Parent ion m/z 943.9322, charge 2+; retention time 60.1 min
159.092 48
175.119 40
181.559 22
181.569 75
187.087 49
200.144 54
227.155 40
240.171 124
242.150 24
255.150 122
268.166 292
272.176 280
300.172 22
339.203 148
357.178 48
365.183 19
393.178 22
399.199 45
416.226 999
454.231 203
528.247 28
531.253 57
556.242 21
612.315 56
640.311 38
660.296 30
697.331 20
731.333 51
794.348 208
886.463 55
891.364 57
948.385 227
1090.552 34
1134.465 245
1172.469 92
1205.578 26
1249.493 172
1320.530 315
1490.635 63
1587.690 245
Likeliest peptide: WIPK[Acetyl]ADWGC[Carbamidomethyl]AEDPSGR
Posterior probability: 99%
Mods: acetylation on K4 and carbamidomethylation on C9 | Chemical formula: C83H119N23O26S | Calculated monoisotopic mass: 1885.8417 Da | Mass error: +4.3 ppm | Matched intensity: 85% | Backbone bonds with an ion: 12 of 15 | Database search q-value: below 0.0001 | Observed mass: 1885.850 Da | Stretches of unproven order: W1-I2, P13-G15
Peak assignments: 159.092 [imm. W] | 175.119 [y1] | 240.171 [PK[Acetyl]-CO internal] | 242.150 [K[Acetyl]A internal] | 268.166 [PK[Acetyl] internal] | 272.176 [a2] | 300.172 [b2] | 339.203 [PK[Acetyl]A internal] | 357.178 [K[Acetyl]AD internal] | 399.199 [y4-NH3] | 416.226 [y4] | 454.231 [PK[Acetyl]AD internal] | 531.253 [y5] | 640.311 [PK[Acetyl]ADW internal] | 660.296 [y6] | 697.331 [PK[Acetyl]ADWG internal] | 731.333 [y7] | 794.348 [y14++] | 891.364 [y8] | 948.385 [y9] | 1134.465 [y10] | 1249.493 [y11] | 1320.530 [y12] | 1490.635 [y13] | 1587.690 [y14]

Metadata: The biological material was derived from Saccharomyces cerevisiae. The study measures how much alanine is wrongly incorporated into yeast proteins when cells express one of 57 alanine tRNAs with altered anticodons. Each strain carries a single-copy plasmid with one tRNA variant under doxycycline induction, and the proteome is analysed by LC-MS/MS to detect substitutions of the codon-specified amino acid by alanine. Sample details: material: cells; medium: medium lacking leucine and uracil. Cleaved with trypsin. Measured on Orbitrap Eclipse (HCD).